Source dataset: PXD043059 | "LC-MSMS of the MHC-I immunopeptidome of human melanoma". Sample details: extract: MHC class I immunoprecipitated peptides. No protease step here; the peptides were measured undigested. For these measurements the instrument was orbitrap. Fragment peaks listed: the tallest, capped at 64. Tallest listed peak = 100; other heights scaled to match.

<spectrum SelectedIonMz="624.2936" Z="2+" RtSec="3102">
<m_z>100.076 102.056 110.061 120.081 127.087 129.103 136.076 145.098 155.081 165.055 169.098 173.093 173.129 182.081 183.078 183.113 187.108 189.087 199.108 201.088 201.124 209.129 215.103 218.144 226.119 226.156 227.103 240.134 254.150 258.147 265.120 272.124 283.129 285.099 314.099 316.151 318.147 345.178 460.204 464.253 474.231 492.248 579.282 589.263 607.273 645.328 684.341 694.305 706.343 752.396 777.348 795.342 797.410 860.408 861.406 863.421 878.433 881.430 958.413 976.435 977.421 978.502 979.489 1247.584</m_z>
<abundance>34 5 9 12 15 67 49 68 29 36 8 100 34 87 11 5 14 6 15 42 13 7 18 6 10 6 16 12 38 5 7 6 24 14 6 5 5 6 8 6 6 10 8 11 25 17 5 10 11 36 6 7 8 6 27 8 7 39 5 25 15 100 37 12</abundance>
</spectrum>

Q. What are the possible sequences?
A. ATVDSEKFSTY
Certainty: high, 99%

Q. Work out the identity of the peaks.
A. b2 173.093; y1 182.081; a2 145.098; Y immonium 136.076; b3-H2O 254.150; b2-H2O 155.081; y7 861.406; y8 976.435; y2 283.129; y5 645.328; F immonium 120.081; p 1247.584; int. SEKF 492.248; int. DSEK 460.204; b8 878.433; y2-H2O 265.120; b9-H2O++ 474.231; int. KFST 464.253; b8-H2O 860.408; int. SEK 345.178; int. TVD 316.151; y8-H2O 958.413; E immonium 102.056

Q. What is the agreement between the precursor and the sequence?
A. Error in ppm: +0.7 (calculated m/z 624.2932).

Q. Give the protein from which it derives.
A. ATP-dependent RNA helicase DHX29 (DHX29, Q7Z478), residues 735 to 745.